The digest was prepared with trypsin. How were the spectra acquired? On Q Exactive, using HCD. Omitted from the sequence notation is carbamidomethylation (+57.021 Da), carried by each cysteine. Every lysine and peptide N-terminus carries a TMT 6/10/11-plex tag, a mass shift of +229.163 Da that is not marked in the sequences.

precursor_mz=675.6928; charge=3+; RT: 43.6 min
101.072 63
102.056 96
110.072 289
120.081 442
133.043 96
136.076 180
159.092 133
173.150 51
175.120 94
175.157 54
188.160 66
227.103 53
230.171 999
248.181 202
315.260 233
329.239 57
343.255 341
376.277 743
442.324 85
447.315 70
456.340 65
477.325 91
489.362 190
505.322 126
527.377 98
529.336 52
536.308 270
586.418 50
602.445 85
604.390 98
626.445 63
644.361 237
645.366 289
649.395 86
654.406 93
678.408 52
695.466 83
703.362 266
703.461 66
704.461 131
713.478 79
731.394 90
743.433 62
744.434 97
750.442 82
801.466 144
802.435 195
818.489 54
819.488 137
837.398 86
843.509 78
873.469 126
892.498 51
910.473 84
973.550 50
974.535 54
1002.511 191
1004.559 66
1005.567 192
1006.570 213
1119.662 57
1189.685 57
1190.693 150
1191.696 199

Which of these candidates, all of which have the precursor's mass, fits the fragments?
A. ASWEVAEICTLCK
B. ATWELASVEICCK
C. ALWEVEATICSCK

The peptide is ASWEVAEICTLCK (A). The counts of b and y ions that match are 9 for A, 2 for B and 2 for C.

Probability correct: 0.99
Peak identities: {"imm E": 102.056, "imm C(cam)": 133.043, "imm W": 159.092, "cleaved tag": 230.171, "y1": 376.277, "y2": 536.308, "y3": 649.395, "b4": 703.362, "y4": 750.442, "b5": 802.435, "b6": 873.469, "y5": 910.473, "b7": 1002.511}